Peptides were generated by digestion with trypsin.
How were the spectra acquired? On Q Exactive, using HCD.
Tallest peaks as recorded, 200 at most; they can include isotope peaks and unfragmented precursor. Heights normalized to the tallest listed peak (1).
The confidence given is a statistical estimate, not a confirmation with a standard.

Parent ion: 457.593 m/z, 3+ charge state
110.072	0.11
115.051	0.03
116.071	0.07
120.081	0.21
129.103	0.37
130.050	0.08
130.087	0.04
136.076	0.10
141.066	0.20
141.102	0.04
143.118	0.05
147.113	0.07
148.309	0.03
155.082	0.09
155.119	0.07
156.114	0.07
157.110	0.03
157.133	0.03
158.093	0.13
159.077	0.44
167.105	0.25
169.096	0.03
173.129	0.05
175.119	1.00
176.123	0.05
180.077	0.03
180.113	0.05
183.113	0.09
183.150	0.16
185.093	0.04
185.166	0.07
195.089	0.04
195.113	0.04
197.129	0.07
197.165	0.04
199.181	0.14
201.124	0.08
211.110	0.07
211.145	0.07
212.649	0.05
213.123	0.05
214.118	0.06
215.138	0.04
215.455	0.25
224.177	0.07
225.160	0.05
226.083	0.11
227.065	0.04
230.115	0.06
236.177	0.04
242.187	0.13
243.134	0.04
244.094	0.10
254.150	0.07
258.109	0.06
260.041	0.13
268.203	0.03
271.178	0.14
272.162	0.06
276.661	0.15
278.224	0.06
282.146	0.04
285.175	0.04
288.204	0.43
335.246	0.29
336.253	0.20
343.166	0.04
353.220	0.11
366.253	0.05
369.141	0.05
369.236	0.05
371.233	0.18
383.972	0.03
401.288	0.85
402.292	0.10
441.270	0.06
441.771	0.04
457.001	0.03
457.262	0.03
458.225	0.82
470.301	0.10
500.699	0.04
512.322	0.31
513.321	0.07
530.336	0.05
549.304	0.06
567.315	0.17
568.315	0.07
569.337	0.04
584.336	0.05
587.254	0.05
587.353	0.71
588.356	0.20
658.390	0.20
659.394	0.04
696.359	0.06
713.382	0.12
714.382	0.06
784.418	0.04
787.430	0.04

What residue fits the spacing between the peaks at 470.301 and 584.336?
Observed 114.035, residue mass 114.043, matched to asparagine (N).

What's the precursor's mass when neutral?
Multiplying (m/z − 1.00728) by 3 gives a neutral mass of 1369.757 Da.

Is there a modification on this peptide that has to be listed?
Modified: yes (carbamidomethylation on E8).

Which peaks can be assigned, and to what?
157.110 y1-H2O, 158.093 y1-NH3, 175.119 y1, 176.123 y1 13C, 214.118 int VN, 215.138 int LE-CO, 224.177 b2-H2O, 225.160 b2-NH3, 226.083 int NE-H2O, 230.115 int AE(+57.02)-CO, 242.187 b2, 243.134 int LE, 244.094 int NE, 258.109 int AE(+57.02), 271.178 y2-NH3, 285.175 y4-H2O²⁺, 288.204 y2, 353.220 b3-H2O, 371.233 b3, 401.288 y3, 402.292 y3 13C, 470.301 b4, 567.315 b5-NH3, 568.315 b5-NH3 13C, 569.337 y4-H2O, 584.336 b5, 587.353 y4, 588.356 y4 13C, 658.390 y5, 659.394 y5 13C, 696.359 b6-NH3, 713.382 b6, 714.382 b6 13C, 784.418 b7, 787.430 y6

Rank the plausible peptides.
KLEVNEAE(+57.02)LLR 90%

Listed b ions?
b2, b3, b4, b5, b6 and b7.

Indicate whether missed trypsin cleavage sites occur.
1; cleavage was missed after K1.

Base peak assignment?
Assignment for m/z 175.119: y1, i.e. the last residue (R), charge 1+.

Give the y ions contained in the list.
y1, y2, y3, y4, y5 and y6.